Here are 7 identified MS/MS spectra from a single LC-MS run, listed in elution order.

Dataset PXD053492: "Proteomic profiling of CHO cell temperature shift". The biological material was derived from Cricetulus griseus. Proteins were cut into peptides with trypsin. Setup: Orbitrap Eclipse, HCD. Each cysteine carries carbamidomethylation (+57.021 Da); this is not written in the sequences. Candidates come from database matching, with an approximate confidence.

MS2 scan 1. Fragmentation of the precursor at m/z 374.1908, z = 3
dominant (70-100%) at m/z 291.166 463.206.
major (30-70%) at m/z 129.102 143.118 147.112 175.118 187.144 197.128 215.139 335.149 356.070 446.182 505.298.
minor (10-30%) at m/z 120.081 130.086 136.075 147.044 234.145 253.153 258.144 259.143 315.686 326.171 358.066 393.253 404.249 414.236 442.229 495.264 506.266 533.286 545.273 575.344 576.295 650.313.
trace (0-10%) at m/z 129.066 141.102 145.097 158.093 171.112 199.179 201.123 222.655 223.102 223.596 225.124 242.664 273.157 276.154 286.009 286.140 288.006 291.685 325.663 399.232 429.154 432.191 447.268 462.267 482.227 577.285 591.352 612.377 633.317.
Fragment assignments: 463.206 -> y3, 446.182 -> y3-NH3, 335.149 -> y2, 175.118 -> y1, 545.273 -> b5, 576.295 -> y4, 495.264 -> y8++, 414.236 -> int KDLG, 633.317 -> y5, 286.140 -> int DLG, 223.596 -> y3-NH3++, 158.093 -> y1-NH3
Candidate sequences:
  MKDLGIQCR - very strong
Calculated monoisotopic mass: 1119.5529 Da
Precursor error: -2.1 ppm
Explained intensity: 26%
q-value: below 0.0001

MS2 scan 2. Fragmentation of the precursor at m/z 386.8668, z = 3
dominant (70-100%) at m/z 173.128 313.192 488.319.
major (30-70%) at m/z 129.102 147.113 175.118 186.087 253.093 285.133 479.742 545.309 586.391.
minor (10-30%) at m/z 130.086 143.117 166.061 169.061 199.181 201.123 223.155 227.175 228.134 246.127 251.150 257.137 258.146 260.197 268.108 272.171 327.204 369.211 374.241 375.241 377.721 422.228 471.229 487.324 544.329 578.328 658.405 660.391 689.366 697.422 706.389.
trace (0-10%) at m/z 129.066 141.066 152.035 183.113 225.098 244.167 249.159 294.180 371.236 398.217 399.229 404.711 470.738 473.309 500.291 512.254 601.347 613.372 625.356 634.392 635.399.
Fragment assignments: 173.128 -> a2, 129.102 -> y1-H2O, 147.113 -> y1, 479.742 -> y8++, 130.086 -> y1-NH3, 201.123 -> b2, 422.228 -> y7++, 578.328 -> y5, 689.366 -> y6-NH3, 706.389 -> y6, 471.229 -> y8-NH3++, 470.738 -> y8-H2O++, 294.180 -> y2, 183.113 -> b2-H2O
Candidate sequences:
  SLDHQGINFK - very strong
Calculated monoisotopic mass: 1157.5829 Da
Precursor error: -3.7 ppm
Explained intensity: 29%
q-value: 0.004

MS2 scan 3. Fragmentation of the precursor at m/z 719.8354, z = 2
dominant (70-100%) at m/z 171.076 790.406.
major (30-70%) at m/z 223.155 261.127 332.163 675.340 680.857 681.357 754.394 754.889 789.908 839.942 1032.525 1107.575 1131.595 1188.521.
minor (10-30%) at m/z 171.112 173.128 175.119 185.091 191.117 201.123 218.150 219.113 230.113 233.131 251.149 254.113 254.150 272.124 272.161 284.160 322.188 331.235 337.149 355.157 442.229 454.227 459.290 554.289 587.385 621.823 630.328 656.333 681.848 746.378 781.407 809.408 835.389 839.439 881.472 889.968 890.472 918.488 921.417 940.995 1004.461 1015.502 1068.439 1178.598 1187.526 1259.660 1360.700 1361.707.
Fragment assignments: 675.340 -> y6, 272.161 -> b3, 1068.439 -> y9, 171.112 -> b2, 254.150 -> b3-H2O, 921.417 -> y8, 175.119 -> y1
Candidate sequences:
  AVTVM(ox)MDPSSTQR - strong
Calculated monoisotopic mass: 1437.6592 Da
Precursor error: -2.1 ppm
Explained intensity: 10%

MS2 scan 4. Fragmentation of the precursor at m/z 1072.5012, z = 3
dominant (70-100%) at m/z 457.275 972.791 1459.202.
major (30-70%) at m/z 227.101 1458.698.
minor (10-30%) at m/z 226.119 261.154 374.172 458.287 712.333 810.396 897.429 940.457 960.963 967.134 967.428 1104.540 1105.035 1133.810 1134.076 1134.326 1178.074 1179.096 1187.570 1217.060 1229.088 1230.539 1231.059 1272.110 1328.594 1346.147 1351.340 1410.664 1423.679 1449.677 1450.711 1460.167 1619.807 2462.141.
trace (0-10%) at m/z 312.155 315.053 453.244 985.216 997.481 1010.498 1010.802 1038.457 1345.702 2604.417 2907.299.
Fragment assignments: 1459.202 -> y25++ iso1, 457.275 -> y4, 1458.698 -> y25++, 1105.035 -> y19++ iso1, 1272.110 -> y22++, 712.333 -> y12++, 1619.807 -> y14, 1423.679 -> y12, 261.154 -> y2, 1104.540 -> y19++, 374.172 -> int PEF, 1178.074 -> y20++, 1449.677 -> y25-H2O++, 810.396 -> y14++, 997.481 -> y17++, 1010.498 -> y26+++
Candidate sequences:
  DALPEFSTFDVDMKPVPHESCQEVPVNK - strong
Calculated monoisotopic mass: 3214.4951 Da
Precursor error: -4.1 ppm
Explained intensity: 45%
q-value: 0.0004

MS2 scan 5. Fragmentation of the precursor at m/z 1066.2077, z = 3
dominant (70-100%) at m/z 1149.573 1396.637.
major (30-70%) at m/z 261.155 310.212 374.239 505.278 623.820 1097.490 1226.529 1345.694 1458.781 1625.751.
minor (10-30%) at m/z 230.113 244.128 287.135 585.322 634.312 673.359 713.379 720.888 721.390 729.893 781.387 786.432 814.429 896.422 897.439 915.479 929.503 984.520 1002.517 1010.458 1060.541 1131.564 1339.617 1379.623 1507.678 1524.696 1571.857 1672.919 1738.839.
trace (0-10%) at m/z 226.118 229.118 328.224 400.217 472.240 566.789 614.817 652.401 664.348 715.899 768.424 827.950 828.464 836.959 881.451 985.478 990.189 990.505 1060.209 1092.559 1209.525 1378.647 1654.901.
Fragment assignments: 1396.637 -> y12, 1149.573 -> b10, 1226.529 -> y10, 1097.490 -> y9, 1345.694 -> b12, 261.155 -> y2, 1458.781 -> b13, 1625.751 -> y14, 505.278 -> y4, 374.239 -> y3, 310.212 -> int PVL, 623.820 -> b11++, 1339.617 -> y11, 1507.678 -> y13-NH3, 1010.458 -> y8, 1131.564 -> b10-H2O, 713.379 -> b6, 1571.857 -> b14, 929.503 -> b17++, 781.387 -> y6, 1524.696 -> y13, 729.893 -> b13++, 673.359 -> b12++, 1060.541 -> precursor-NH3+++, 634.312 -> y5, 230.113 -> int QT, 1002.517 -> b9, 1738.839 -> y15, 244.128 -> b2, 1379.623 -> y12-NH3, 585.322 -> b5, 814.429 -> b7, 786.432 -> b14++, 896.422 -> y7, 721.390 -> b13-NH3++, 1672.919 -> b15, 720.888 -> b13-H2O++, 915.479 -> b8, 287.135 -> int TQG, 827.950 -> b15-H2O++, 836.959 -> b15++, 614.817 -> b11-H2O++, 226.118 -> b2-H2O, 985.478 -> b9-NH3, 472.240 -> b4, 400.217 -> int LTQG, 1060.209 -> precursor-H2O+++, 652.401 -> int PVLLTQ, 328.224 -> int LLT, 664.348 -> b12-H2O++, 1654.901 -> b15-H2O, 229.118 -> int DL
Candidate sequences:
  KDDLLQTTSFPVLLTQGLESNDFEMLNK - very strong
Calculated monoisotopic mass: 3195.6009 Da
Precursor error: +0.1 ppm
Explained intensity: 93%
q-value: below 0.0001

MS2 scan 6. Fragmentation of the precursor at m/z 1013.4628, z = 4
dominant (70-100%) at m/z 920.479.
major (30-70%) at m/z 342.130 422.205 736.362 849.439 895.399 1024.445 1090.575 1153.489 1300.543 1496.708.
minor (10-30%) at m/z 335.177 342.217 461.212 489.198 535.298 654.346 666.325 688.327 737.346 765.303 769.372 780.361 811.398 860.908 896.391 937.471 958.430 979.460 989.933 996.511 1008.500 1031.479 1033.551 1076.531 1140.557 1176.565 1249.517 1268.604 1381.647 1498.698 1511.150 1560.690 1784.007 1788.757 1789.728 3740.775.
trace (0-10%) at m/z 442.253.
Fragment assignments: 1024.445 -> y9, 1153.489 -> y10, 422.205 -> y4, 1496.708 -> b13, 1300.543 -> y11, 895.399 -> y8, 342.130 -> int PDE, 1268.604 -> b11, 1788.757 -> y15, 1008.500 -> b9, 489.198 -> int MEID, 780.361 -> y7, 335.177 -> y3, 937.471 -> b8, 535.298 -> y5, 765.303 -> int PDEFFE, 666.325 -> y6
Candidate sequences:
  VKGYDNLFAMEIDPSLGVAELPDEFFEEDNMLSMGK - strong
Calculated monoisotopic mass: 4049.8625 Da
Precursor error: -10.0 ppm
Explained intensity: 41%
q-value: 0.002

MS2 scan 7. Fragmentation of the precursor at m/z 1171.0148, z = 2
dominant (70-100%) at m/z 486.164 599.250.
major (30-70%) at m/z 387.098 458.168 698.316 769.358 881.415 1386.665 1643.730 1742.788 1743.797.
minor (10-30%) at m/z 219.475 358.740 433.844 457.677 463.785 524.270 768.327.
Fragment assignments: 486.164 -> b4, 599.250 -> b5, 458.168 -> a4, 387.098 -> b3, 1643.730 -> y12, 1743.797 -> y13 iso1, 1742.788 -> y13, 698.316 -> b6, 881.415 -> y6, 768.327 -> y5, 524.270 -> y3
Candidate sequences:
  (pyro)-QCDVLVEEFEEVIEDWYR - strong
Calculated monoisotopic mass: 2340.0256 Da
Precursor error: -4.5 ppm
Explained intensity: 77%
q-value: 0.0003